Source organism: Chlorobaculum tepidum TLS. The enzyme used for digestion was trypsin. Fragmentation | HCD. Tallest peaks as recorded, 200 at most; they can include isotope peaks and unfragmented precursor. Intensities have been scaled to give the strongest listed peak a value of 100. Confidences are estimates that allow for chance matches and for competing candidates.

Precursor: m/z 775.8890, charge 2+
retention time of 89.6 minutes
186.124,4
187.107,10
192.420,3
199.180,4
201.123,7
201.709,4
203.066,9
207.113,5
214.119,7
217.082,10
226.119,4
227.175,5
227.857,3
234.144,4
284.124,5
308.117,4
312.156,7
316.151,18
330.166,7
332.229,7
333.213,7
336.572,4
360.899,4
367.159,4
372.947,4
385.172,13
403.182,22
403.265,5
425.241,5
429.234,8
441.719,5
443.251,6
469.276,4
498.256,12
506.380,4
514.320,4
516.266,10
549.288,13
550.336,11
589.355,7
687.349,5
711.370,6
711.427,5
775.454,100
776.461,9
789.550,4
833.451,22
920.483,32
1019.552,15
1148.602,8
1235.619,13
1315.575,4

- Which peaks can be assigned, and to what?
  m/z 332.229: y3 +GKK
m/z 403.265: y4 +A
m/z 550.336: y5 +F
m/z 833.451: y8 +PAD
m/z 920.483: y9 +S
m/z 1019.552: y10 +V
m/z 1148.602: y11 +E
m/z 1235.619: y12 +S
m/z 203.066: b2 +SD
m/z 316.151: b3 +L
m/z 403.182: b4 +S
m/z 385.172: b4-H2O
m/z 186.124: int GK
m/z 187.107: int VS
m/z 201.123: int LS
m/z 217.082: int SE
m/z 284.124: int PAD
m/z 312.156: int LSE-H2O
m/z 330.166: int LSE
m/z 429.234: int LSEV

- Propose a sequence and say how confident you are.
  - SDLSEVSPADFAGKK | confident, 99%

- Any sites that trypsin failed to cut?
  1 missed, following K14.